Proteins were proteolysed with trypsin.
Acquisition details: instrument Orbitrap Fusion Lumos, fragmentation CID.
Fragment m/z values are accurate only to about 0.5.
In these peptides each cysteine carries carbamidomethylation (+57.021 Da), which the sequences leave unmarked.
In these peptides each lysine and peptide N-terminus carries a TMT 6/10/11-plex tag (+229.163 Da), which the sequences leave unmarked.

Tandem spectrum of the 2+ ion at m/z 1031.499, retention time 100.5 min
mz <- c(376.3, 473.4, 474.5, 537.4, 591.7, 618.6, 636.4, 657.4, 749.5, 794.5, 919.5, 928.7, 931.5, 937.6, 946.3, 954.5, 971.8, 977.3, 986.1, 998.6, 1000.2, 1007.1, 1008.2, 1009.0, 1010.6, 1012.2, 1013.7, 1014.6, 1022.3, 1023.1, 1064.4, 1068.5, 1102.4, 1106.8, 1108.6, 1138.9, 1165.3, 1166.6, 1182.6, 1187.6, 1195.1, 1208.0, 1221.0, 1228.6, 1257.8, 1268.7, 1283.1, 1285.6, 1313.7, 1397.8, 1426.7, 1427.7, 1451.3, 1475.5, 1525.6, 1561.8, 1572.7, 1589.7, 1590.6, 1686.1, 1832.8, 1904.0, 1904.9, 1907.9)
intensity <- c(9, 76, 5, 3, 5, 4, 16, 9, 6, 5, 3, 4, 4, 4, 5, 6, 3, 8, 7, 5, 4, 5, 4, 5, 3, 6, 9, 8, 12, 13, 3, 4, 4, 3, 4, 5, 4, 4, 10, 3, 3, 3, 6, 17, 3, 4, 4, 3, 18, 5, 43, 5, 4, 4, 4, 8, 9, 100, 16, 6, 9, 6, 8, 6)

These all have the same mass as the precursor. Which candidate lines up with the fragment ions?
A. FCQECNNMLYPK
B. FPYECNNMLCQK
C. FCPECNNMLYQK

A.

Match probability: 0.99
Assigned peaks: 376.3 y1, 473.4 y2, 474.5 y2 isotope, 537.4 b2, 636.4 y3, 749.5 y4, 794.5 b4, 954.5 b5, 1022.3 prec-H2O 2+, 1068.5 b6, 1108.6 y7, 1182.6 b7, 1268.7 y8, 1285.6 a8, 1313.7 b8, 1397.8 y9, 1426.7 b9, 1427.7 b9 isotope, 1572.7 b10-NH3, 1589.7 b10, 1590.6 b10 isotope